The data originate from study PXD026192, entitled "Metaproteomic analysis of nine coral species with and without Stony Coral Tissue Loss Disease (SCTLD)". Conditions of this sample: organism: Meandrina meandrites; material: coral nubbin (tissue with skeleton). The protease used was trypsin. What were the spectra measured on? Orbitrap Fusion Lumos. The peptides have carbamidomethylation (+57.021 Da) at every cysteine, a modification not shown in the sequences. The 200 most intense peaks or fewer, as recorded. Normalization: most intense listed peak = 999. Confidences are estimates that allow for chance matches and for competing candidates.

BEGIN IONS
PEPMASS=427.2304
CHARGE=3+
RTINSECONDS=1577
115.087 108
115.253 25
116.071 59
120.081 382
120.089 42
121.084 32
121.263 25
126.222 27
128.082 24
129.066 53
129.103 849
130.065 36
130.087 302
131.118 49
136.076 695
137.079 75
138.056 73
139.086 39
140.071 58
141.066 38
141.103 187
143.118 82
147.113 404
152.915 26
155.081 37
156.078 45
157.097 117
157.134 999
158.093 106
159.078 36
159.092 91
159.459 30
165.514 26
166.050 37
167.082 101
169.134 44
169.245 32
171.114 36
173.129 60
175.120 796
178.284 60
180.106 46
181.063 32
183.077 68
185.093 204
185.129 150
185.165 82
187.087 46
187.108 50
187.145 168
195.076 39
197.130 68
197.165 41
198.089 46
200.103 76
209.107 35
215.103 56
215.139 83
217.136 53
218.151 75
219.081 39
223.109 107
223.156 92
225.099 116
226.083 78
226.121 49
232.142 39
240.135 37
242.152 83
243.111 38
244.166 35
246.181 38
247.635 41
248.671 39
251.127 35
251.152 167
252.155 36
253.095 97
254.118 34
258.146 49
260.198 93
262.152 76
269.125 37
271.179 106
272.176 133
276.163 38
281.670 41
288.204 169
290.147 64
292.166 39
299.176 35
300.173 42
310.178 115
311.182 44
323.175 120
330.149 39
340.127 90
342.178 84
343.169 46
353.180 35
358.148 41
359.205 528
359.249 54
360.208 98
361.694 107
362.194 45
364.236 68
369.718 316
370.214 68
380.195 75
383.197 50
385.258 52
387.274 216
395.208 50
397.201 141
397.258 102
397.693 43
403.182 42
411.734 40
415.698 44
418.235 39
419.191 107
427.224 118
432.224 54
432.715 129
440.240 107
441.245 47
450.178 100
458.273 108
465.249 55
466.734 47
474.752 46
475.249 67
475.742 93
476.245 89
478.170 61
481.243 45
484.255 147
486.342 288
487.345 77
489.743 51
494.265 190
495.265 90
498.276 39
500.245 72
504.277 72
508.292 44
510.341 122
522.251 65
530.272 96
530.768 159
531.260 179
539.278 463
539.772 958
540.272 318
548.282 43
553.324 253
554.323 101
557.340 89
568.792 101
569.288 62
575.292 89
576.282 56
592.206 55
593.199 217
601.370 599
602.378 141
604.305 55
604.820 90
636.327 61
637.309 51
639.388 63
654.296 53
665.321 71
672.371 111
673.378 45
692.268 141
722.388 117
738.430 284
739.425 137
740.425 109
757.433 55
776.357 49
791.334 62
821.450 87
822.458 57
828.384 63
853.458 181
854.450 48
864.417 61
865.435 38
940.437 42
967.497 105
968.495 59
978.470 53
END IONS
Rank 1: ALQNN(deam)HDVVLR (confidence 90%); alternatively ALQN(deam)NHDVVLR (confidence 10%)
The peaks do not settle the modification site.
Mods: deamidation on N5
Calculated monoisotopic mass: 1278.6680 Da
Precursor mass error: +1.0 ppm
Intensity explained: 32%
Precursor neutral mass: 1278.669 Da
Annotated peaks (first sequence):
175.120 → y(1)+
288.204 → y(2)+
387.274 → y(3)+
486.342 → y(4)+
601.370 → y(5)+
738.430 → y(6)+
369.718 → y(6)++
853.458 → y(7)+
967.497 → y(8)+
484.255 → y(8)++
548.282 → y(9)++
604.820 → y(10)++
185.129 → b(2)+
158.093 → y(1)-NH3+
271.179 → y(2)-NH3+
475.249 → y(8)-H2O++
475.742 → y(8)-NH3++
539.278 → y(9)-H2O++
539.772 → y(9)-NH3++
157.134 → a(2)+
476.245 → y(8)-NH3++ M+1
487.345 → y(4)+ M+1
540.272 → y(9)-NH3++ M+1
602.378 → y(5)+ M+1
968.495 → y(8)+ M+1